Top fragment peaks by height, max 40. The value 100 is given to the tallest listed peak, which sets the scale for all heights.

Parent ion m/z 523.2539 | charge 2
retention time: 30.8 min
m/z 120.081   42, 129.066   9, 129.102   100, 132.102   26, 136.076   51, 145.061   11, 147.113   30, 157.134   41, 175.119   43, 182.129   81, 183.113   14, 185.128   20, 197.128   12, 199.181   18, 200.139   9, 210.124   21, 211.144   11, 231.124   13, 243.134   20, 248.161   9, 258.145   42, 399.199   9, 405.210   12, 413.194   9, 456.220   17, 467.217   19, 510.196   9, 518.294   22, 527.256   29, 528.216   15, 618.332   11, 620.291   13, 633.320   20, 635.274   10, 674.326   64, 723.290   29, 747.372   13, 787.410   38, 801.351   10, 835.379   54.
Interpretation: EKHFQDEL
Confidence: 85%
Chemical formula: C46H68N12O16
Calculated mass: 1044.4876 Da
Mass error: +5.4 ppm
Explained intensity: 13%
Backbone bonds with an ion: 2 of 7
From protein: Thioredoxin domain-containing protein 12 (Txndc12, Q498E0)
Organism: Rattus norvegicus
Neutral mass: 1044.493 Da
Order taken from the database: E1-K2, H3-E7
Peak labels: immonium F 120.081, y1 132.102, y2-18 243.134, b2 258.145

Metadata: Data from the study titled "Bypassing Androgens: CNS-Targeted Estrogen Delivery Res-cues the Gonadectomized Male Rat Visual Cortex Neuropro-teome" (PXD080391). Sample: Rattus norvegicus. Sample details: strain: Brown Norway; material: visual cortex; treatment: orchiectomy. Cleaved with trypsin. The spectra were recorded on Orbitrap Exploris 480.